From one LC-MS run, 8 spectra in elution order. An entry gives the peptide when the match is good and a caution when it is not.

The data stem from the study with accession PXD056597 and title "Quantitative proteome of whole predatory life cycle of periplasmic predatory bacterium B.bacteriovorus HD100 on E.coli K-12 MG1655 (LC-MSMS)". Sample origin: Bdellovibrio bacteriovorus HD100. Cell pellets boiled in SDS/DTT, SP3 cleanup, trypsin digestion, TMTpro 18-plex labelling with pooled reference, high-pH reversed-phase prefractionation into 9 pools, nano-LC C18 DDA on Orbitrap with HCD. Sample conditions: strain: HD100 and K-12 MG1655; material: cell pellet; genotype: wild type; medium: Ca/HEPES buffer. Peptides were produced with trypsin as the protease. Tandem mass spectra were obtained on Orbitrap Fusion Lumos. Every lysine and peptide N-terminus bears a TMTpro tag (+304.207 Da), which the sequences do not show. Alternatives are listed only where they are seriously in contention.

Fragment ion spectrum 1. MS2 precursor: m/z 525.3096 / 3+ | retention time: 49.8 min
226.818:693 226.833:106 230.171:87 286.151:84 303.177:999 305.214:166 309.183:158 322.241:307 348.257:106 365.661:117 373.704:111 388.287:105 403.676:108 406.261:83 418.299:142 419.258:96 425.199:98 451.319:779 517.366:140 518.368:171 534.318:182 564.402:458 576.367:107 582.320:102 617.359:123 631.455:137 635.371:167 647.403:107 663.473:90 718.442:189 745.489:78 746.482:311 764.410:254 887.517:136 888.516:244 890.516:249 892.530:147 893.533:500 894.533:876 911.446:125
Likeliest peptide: TQTEM(+15.99)VLK (0.99)
What each peak is:
305.214,cleaved tag
406.261,b1
451.319,y1
534.318,b2
564.402,y2
617.359,b3-H2O
635.371,b3
663.473,y3
764.410,b4
911.446,b5

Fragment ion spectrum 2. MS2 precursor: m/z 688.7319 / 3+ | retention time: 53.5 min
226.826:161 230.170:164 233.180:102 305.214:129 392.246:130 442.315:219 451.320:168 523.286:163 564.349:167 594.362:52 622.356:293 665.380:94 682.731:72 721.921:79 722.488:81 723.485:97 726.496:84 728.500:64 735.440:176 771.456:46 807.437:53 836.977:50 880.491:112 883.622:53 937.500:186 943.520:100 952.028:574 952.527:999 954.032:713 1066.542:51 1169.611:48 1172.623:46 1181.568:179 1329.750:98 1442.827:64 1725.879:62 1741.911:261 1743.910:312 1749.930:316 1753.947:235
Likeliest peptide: SMVISDEDKK (0.99)
What each peak is:
305.214,cleaved tag
392.246,b1
442.315,y2 2+
451.320,y1
523.286,b2
564.349,y4 2+
594.362,a3
622.356,b3
665.380,y6 2+
682.731,parent-H2O 3+
721.921,y7 2+
735.440,b4
771.456,y8 2+
807.437,b9 2+
836.977,y9 2+
883.622,y2
937.500,b6
1066.542,b7
1181.568,b8
1329.750,y6
1442.827,y7

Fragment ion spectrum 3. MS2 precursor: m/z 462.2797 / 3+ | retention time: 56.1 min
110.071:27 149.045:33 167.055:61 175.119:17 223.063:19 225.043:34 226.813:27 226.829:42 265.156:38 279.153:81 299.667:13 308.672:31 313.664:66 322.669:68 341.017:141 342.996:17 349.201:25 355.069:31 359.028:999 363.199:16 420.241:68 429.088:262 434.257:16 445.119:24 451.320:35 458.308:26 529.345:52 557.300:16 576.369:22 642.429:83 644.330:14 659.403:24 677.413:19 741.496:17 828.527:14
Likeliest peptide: DHSVLAVAIR (0.99)
What each peak is:
110.071,H immonium
175.119,y1
279.153,b2 2+
313.664,b3-H2O 2+
322.669,b3 2+
363.199,b4-H2O 2+
420.241,b1
458.308,y4
529.345,y5
557.300,b2
642.429,y6
644.330,b3
741.496,y7
828.527,y8

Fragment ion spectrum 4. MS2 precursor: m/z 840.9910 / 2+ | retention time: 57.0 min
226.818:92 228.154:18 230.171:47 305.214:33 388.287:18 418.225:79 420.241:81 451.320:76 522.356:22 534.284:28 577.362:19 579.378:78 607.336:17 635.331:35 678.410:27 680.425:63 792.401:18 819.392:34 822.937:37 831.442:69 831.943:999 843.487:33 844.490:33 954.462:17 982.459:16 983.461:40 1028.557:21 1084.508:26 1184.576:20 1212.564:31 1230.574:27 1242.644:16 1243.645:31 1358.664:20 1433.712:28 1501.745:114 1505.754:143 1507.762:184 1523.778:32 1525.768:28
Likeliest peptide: NLALGAGAEEK (0.60) / anything else (0.40)
What each peak is:
305.214,cleaved tag
451.320,y1

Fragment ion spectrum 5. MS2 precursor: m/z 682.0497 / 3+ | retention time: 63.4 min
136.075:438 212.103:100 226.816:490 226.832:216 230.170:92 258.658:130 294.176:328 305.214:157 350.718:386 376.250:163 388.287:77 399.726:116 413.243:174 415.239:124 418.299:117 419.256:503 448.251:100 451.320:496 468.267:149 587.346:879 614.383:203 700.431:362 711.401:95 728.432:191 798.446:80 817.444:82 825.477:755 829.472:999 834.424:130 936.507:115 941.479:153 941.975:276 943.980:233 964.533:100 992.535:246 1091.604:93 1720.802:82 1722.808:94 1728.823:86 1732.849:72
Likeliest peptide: NPAIEYVQPNYK (0.99)
What each peak is:
136.075,Y immonium
212.103,int. PN
305.214,cleaved tag
413.243,y4 2+
419.256,b1
451.320,y1
587.346,b3
614.383,y2
700.431,b4
711.401,y3-NH3
728.432,y3
825.477,y4
829.472,b5
936.507,y5-NH3
992.535,b6
1091.604,b7

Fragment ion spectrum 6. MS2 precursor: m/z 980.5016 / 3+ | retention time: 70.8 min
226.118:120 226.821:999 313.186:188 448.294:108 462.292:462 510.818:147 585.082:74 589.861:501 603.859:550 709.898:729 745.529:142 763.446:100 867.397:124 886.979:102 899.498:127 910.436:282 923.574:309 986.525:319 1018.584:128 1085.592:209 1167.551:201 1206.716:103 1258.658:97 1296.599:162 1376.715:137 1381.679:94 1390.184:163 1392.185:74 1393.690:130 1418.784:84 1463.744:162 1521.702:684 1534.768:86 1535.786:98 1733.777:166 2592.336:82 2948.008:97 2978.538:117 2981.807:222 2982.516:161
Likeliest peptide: KGEPWPDPQEWASYQTQQR (0.90)
What each peak is:
226.118,int. PQ
462.292,b3 2+
510.818,b4 2+
603.859,b5 2+
709.898,b7 2+
867.397,y14 2+
886.979,b10 2+
910.436,y7
923.574,b3
1167.551,y9
1206.716,b5
1296.599,y10
1418.784,b7
1521.702,y12
1733.777,y14

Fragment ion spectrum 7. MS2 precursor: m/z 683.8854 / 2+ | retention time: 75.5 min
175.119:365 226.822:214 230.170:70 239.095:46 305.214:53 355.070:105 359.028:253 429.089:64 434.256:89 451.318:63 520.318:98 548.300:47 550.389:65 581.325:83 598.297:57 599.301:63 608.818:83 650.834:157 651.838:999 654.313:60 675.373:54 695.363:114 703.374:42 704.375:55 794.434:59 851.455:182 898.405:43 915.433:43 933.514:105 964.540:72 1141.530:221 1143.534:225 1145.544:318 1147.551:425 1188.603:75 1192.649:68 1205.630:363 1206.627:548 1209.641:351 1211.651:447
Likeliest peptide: ENFVGLLDR (0.99)
What each peak is:
175.119,y1
305.214,cleaved tag
434.256,b1
548.300,b2
675.373,parent-NH3 2+
695.363,b3
794.434,b4
851.455,b5
933.514,y8
964.540,b6
1192.649,b8

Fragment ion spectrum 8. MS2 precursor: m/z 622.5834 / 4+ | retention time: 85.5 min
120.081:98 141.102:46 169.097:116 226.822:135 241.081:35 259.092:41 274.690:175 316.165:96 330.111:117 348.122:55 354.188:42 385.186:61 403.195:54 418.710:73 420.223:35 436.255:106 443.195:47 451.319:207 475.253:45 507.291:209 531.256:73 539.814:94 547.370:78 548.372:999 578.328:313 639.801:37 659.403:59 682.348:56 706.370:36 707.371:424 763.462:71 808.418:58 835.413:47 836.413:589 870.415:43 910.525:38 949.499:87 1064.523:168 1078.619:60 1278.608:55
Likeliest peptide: MAAEEIDMTLPAFSQPK (0.99)
What each peak is:
120.081,F immonium
141.102,int. PA-CO
169.097,int. PA
241.081,int. EE-H2O
259.092,int. EE
274.690,y2 2+
316.165,int. PAF
330.111,int. DMT-H2O
348.122,int. DMT
403.195,int. PAFS
436.255,b1
451.319,y1
507.291,b2
531.256,int. PAFSQ
539.814,y7 2+
548.372,y2
578.328,b3
659.403,y3-NH3
707.371,b4
763.462,y4
808.418,a5
836.413,b5
910.525,y5
949.499,b6
1064.523,b7
1078.619,y7
1278.608,b9-H2O